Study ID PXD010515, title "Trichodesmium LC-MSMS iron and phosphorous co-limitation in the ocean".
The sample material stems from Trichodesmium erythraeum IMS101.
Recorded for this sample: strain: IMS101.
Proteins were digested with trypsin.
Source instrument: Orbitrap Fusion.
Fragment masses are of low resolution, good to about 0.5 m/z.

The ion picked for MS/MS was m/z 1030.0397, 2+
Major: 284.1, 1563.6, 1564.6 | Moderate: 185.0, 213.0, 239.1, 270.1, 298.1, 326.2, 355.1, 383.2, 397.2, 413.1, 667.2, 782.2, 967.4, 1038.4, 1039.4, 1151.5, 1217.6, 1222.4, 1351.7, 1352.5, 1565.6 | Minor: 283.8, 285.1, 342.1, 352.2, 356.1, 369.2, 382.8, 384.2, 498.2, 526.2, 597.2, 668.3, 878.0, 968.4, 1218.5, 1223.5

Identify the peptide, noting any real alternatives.
LAVVIPDEAIAGQDYEVTR
Probability correct: 99%

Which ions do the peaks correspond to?
y14 1563.6
y14 isotope 1564.6
b3 284.1
b4 383.2
y9 1038.4
y5 667.2
a4 355.1
y8 967.4
b2 185.0
y10 1151.5
y12 1351.7
y9 isotope 1039.4
y11 1222.4
y12 isotope 1352.5
y6 782.2
y8 isotope 968.4
y11 isotope 1223.5
b4 isotope 384.2
y5 isotope 668.3

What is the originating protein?
Na-Ca exchanger/integrin-beta4 (Tery_3408, Q10Z15), residues 247 to 265.

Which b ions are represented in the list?
b2, b3 and b4.